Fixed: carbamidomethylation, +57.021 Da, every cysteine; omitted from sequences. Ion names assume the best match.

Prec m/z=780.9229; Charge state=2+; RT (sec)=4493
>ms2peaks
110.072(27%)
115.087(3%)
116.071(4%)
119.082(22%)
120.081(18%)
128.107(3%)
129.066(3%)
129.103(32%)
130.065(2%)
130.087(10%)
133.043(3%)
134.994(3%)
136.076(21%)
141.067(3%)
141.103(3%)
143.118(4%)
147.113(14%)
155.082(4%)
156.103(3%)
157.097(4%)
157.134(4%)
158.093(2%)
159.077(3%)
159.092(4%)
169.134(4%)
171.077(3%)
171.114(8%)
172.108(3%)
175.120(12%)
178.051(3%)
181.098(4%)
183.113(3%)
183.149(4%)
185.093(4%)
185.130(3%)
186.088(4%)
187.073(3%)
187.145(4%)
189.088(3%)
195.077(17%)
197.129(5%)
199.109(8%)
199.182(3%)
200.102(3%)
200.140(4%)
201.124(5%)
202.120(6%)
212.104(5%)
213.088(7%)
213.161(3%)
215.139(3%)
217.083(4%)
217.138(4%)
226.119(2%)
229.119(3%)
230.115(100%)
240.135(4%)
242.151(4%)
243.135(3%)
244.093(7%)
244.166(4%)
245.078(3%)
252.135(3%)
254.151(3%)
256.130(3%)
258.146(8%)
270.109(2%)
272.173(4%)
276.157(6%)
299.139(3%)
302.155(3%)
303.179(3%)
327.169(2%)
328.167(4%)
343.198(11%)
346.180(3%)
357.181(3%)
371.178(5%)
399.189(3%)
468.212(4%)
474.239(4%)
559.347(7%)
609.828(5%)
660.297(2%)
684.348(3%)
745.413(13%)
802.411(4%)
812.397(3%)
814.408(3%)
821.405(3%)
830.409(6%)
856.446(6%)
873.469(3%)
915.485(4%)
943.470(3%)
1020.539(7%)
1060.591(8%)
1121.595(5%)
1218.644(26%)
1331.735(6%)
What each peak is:
y1+	147.113
y2+	276.157
y5+	559.347
y7+	745.413
y8+	873.469
y9+	1020.539
y10+	1121.595
y11+	1218.644
y11++	609.828
y12+	1331.735
b2+	230.115
b3+	343.198
y1-H2O+	129.103
y1-NH3+	130.087
y2-H2O+	258.146
y8-NH3+	856.446
b2-H2O+	212.104
b2-NH3+	213.088
a2+	202.120
GEG internal	244.093
PTF-H2O internal	328.167
PTF internal	346.180
GEGL internal	357.181
PTFQ internal	474.239
imm F	120.081
Peptide: TQLPTFQGEGLIEK, 0.99
Formula: C70H113N17O23 | Share of listed intensity explained: 48% | Cleavages seen: 9 of 13 | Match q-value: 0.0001 | From protein: ATP-dependent zinc metalloprotease FtsH (FtsH, Q1Q1P0) | Location: 109-122 | Order not fixed by the main ion series: T1-Q2, G8-E9, G10-I12

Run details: The study's record names Candidatus Kuenenia stuttgartensis and Candidatus Brocadia sapporoensis. Conditions of this sample: material: enrichment culture biomass. The sample was digested using trypsin. Data were collected with HCD fragmentation on Q Exactive.